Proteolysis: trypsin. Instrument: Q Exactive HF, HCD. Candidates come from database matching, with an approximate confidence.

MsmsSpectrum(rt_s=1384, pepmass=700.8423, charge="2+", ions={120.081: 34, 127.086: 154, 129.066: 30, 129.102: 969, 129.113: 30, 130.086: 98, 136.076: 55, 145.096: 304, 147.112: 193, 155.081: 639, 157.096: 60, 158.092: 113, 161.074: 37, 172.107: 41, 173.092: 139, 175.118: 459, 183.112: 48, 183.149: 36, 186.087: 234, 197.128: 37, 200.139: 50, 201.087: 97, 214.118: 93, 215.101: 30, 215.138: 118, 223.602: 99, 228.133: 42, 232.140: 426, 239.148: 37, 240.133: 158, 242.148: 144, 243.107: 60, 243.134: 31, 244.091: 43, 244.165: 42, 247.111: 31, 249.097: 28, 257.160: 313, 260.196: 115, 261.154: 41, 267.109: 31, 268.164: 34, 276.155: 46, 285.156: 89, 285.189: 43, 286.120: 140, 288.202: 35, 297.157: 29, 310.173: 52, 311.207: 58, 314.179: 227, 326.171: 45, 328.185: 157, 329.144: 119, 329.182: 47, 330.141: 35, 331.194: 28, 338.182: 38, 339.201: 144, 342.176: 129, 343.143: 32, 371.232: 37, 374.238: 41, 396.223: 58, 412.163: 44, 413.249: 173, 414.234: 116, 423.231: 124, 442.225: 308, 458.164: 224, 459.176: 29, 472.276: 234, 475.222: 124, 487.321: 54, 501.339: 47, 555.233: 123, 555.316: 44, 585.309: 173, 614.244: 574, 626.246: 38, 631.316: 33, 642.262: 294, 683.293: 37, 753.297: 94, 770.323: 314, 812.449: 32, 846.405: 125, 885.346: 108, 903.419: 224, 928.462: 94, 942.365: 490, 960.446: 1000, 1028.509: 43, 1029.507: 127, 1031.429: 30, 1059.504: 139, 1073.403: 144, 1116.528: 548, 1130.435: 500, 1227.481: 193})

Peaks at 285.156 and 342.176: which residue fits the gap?
Subtraction gives 57.020, which matches the residue mass of glycine (G) (57.021).

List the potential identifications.
GAGVGVGGGGTGVGGGER (very strong, 99%)

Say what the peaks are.
129.066: b2
129.113: imm R
158.092: a3
175.118: y1
186.087: b3
214.118: int(GVG)
228.133: int(AGV)
244.091: int(GGE)
257.160: a4
285.156: b4
314.179: a5
342.176: b5
423.231: b6-H2O
475.222: y5
631.316: y7
846.405: y10
903.419: y11
960.446: y12
1059.504: y13
1116.528: y14
Probably mixed in: TAPGMGDQSGC(cam)YR (2+, m/z 700.29): b2 173.092, y2 338.182, y4 555.233, y5 642.262, y6 770.323, y7 885.346, y8 942.365, y9 1073.403, y10 1130.435, y11 1227.481